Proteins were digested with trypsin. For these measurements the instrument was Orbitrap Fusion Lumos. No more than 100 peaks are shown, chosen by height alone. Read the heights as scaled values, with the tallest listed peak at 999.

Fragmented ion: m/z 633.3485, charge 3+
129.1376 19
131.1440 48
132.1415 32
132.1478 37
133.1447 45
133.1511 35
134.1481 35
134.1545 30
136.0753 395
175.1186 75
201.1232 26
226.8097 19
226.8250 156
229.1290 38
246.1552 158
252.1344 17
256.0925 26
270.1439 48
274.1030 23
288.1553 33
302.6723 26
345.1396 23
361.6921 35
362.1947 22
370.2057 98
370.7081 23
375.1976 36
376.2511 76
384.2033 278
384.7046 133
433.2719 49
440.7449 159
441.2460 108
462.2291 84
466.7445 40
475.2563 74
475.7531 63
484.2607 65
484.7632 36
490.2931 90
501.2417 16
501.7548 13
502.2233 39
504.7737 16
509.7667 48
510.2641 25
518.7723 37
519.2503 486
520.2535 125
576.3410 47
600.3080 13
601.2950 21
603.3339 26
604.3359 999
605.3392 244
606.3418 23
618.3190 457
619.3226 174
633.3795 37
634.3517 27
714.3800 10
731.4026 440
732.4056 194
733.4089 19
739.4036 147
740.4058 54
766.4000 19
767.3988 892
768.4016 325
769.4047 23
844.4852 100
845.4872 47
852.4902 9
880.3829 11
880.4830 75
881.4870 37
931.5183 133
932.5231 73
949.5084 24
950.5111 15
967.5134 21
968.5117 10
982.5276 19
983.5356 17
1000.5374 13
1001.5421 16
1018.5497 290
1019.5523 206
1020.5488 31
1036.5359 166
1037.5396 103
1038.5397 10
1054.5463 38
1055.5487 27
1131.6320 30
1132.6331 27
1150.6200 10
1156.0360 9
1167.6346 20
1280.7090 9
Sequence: (tmtpro)-AGGNYLSSLLVGSEAR (99%)
Modified residues: a TMTpro tag on the N-terminus; Calculated mass: 1897.0230 Da; Error: +0.4 ppm; Backbone bonds with an ion: 15 of 15; Order taken from the database: none
Ion assignments: 175.12 -> y1 | 246.16 -> y2 | 375.20 -> y3 | 462.23 -> y4 | 519.25 -> y5 | 618.32 -> y6 | 731.40 -> y7 | 844.49 -> y8 | 931.52 -> y9 | 1018.55 -> y10 | 1131.63 -> y11 | 376.25 -> b1 | 433.27 -> b2 | 490.29 -> b3 | 604.34 -> b4 | 767.40 -> b5 | 880.48 -> b6 | 967.51 -> b7 | 1054.55 -> b8 | 1167.63 -> b9 | 1280.71 -> b10 | 229.13 -> y2-NH3 | 501.24 -> y5-H2O | 502.22 -> y5-NH3 | 600.31 -> y6-H2O | 601.30 -> y6-NH3 | 714.38 -> y7-NH3 | 1000.54 -> y10-H2O | 949.51 -> b7-H2O | 1036.54 -> b8-H2O | 576.34 -> a4 | 739.40 -> a5 | 852.49 -> a6 | 201.12 -> int(LS) | 256.09 -> int(GSE-H2O) | 270.14 -> int(LSS-H2O) | 274.10 -> int(GSE) | 288.16 -> int(LSS) | 345.14 -> int(GSEA) | 136.08 -> Imm-Y | 129.14 -> tag reporter | 131.14 -> tag reporter | 132.14 -> tag reporter | 132.15 -> tag reporter | 133.14 -> tag reporter | 133.15 -> tag reporter | 134.15 -> tag reporter | 134.15 -> tag reporter | 520.25 -> y5 isotope | 605.34 -> b4 isotope | 606.34 -> b4 2nd isotope | 619.32 -> y6 isotope | 732.41 -> y7 isotope | 733.41 -> y7 2nd isotope | 740.41 -> a5 isotope | 768.40 -> b5 isotope | 769.40 -> b5 2nd isotope | 845.49 -> y8 isotope | 881.49 -> b6 isotope | 932.52 -> y9 isotope | 950.51 -> b7-H2O isotope | 968.51 -> b7 isotope | 1001.54 -> y10-H2O isotope | 1019.55 -> y10 isotope | 1020.55 -> y10 2nd isotope | 1037.54 -> b8-H2O isotope | 1038.54 -> b8-H2O 2nd isotope | 1055.55 -> b8 isotope | 1132.63 -> y11 isotope